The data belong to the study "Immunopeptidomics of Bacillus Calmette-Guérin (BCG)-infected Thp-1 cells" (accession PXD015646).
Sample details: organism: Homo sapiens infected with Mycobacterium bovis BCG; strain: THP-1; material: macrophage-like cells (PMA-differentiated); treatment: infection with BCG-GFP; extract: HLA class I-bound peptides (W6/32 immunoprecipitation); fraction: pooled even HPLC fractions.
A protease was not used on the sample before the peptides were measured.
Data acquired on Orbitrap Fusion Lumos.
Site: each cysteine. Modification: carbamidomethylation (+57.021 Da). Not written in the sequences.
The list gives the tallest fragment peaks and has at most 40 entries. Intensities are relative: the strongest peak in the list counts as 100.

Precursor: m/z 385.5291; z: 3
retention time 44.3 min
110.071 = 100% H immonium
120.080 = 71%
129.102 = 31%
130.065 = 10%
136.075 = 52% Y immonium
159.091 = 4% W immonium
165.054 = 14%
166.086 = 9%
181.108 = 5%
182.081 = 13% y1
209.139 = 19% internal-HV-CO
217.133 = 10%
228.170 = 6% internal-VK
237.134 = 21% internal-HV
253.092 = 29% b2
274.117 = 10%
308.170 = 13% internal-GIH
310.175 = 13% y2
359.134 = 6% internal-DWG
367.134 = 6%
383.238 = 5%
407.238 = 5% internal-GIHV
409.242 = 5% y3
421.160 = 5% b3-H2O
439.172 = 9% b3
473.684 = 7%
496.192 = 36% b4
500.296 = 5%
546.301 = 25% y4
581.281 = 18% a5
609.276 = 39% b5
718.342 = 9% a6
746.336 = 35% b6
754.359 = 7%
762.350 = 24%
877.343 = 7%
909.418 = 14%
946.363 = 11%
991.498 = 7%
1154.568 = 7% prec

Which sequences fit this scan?
HDWGIHVKY
Confidence: almost certain, 99%
Other possibilities: none in contention

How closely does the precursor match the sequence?
m/z calculated: 385.5296. Resulting error: -1.2 ppm.

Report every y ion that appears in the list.
y1, y2, y3 and y4.